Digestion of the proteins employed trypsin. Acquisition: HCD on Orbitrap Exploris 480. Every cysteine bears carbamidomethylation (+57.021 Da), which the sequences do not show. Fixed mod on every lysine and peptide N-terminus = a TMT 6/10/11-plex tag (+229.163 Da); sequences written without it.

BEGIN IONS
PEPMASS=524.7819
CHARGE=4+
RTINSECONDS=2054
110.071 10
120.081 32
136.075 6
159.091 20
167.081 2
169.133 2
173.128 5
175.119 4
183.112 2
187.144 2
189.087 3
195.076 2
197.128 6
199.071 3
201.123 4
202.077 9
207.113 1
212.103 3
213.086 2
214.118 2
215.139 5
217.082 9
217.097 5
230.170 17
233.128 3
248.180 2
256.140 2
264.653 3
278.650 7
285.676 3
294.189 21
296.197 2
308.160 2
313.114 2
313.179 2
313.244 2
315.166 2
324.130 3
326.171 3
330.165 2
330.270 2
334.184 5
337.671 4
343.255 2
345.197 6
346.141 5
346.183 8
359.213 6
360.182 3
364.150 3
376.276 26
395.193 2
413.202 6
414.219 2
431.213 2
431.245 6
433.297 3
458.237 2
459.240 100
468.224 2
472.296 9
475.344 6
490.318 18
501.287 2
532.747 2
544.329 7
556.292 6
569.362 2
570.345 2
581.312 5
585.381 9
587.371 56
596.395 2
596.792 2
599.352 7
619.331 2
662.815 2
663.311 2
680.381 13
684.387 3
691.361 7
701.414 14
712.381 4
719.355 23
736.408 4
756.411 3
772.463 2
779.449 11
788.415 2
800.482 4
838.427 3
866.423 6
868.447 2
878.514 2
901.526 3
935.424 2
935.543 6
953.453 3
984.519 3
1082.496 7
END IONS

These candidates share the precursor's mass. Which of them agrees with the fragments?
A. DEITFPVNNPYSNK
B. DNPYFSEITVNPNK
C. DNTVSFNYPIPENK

(B)
Looking at matched b and y ions, we get 3 for A, 14 for B and 4 for C.

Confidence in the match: firm
What each peak is: imm. F = 120.08, imm. Y = 136.08, int. TV-CO = 173.13, int. TV-H2O = 183.11, int. IT-CO = 187.14, int. SE-CO = 189.09, int. IT-H2O = 197.13, int. SE-H2O = 199.07, int. TV = 201.12, int. NP = 212.10, int. VN = 214.12, int. IT = 215.14, int. SE = 217.08, intact tag = 230.17, y3-NH3++ = 285.68, y3++ = 294.19, int. TVN = 315.17, int. SEI = 330.17, b1 = 345.20, int. FSE-H2O = 346.14, int. FSE = 364.15, y1 = 376.28, int. SEIT = 431.21, a2 = 431.25, b2 = 459.24, y2 = 490.32, b3 = 556.29, y3-H2O = 569.36, y3-NH3 = 570.35, y3 = 587.37, y10-H2O++ = 680.38, y4-NH3 = 684.39, a4 = 691.36, y4 = 701.41, b4 = 719.36, y5 = 800.48, a5 = 838.43, b5 = 866.42, y6 = 901.53, b6 = 953.45, b7 = 1082.50